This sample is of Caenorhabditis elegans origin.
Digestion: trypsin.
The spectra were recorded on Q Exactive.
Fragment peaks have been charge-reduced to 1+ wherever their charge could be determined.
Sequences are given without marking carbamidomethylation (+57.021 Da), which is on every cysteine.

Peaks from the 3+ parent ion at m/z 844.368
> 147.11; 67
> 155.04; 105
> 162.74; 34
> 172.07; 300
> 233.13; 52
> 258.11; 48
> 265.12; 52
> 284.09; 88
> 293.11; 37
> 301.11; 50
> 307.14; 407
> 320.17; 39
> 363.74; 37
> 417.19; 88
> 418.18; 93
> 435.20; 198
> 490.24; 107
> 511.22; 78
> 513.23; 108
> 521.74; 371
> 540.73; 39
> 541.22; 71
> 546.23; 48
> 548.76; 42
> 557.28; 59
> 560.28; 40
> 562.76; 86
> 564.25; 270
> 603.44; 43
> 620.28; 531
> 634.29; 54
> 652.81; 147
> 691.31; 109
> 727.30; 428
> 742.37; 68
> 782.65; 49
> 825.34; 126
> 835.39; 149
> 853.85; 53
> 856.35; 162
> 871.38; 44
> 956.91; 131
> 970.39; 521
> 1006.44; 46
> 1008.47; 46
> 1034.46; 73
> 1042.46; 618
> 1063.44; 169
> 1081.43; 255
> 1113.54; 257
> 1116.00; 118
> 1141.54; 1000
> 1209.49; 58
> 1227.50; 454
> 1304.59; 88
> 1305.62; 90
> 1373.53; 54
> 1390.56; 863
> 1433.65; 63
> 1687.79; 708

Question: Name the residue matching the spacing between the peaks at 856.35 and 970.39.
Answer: The spacing of 114.04 matches asparagine (N), whose residue mass is 114.04.

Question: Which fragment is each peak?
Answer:
m/z 147.11: y1 +K
m/z 307.14: y2 +C
m/z 435.20: y3 +Q
m/z 564.25: y4 +E
m/z 727.30: y5 +Y
m/z 856.35: y6 +E
m/z 970.39: y7 +N
m/z 1227.50: y9 +EQ
m/z 1390.56: y10 +Y
m/z 1034.46: y16++
m/z 1116.00: y17++ +Y
m/z 172.07: b2 +GN
m/z 301.11: b3 +E
m/z 620.28: b5 +YR
m/z 1042.46: b9
m/z 521.74: b9++
m/z 1141.54: b10 +V
m/z 1304.59: b11 +Y
m/z 652.81: b11++
m/z 1433.65: b12 +E
m/z 417.19: y3-H2O
m/z 418.18: y3-NH3
m/z 546.23: y4-H2O
m/z 1081.43: y8-NH3
m/z 540.73: y8-H2O++
m/z 541.22: y8-NH3++
m/z 1209.49: y9-H2O
m/z 1373.53: y10-NH3
m/z 155.04: b2-NH3
m/z 284.09: b3-NH3
m/z 513.23: b9-NH3++
m/z 562.76: b10-NH3++
m/z 1113.54: a10
m/z 258.11: int(EQ)
m/z 265.12: int(EY-CO)
m/z 293.11: int(EY)
m/z 320.17: int(YR)

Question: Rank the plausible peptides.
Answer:
#1 GNEYRPPNNVYEQNEYEQCK - high

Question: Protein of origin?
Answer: DUF4362 domain-containing protein (y62h9a.4, Q9XWT4), residues 81 to 100.

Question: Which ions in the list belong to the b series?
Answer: b2, b3, b5, b9, b10, b11 and b12.

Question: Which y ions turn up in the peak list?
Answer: y1, y2, y3, y4, y5, y6, y7, y9, y10, y16 and y17.